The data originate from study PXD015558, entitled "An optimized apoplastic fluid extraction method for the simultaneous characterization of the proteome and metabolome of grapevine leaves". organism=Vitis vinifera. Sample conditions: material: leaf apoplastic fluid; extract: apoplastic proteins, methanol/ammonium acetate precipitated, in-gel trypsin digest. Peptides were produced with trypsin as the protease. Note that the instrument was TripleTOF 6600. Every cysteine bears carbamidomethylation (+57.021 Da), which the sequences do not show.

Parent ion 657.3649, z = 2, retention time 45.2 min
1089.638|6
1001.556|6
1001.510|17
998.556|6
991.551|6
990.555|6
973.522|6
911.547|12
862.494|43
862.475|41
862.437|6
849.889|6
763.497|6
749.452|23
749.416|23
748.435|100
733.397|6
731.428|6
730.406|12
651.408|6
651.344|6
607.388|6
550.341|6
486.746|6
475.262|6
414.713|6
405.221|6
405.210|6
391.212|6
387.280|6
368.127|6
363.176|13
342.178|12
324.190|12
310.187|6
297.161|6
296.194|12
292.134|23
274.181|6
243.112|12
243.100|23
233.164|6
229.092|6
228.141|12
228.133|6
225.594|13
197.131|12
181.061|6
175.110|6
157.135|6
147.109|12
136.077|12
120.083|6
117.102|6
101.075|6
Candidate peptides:
  (-17.03)-QIVQNPTYIVR	99%
Chemical formula: C60H96N16O17; Theoretical neutral mass: 1312.7139 Da; Precursor mass error: +1.0 ppm; Explained intensity: 42%; Cleavages seen: 8 of 10; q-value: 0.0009
Interpreted peaks:
136.08  immonium Y
197.13  a2
274.18  y2
296.19  a3
324.19  b3
342.18  int(VQN)
387.28  y3
475.26  int(PTYI)
550.34  y4
651.41  y5
730.41  y6-18
731.43  y6-17
748.44  y6
862.48  y7
973.52  y8-17
990.56  y8
991.55  y8+i
1089.64  y9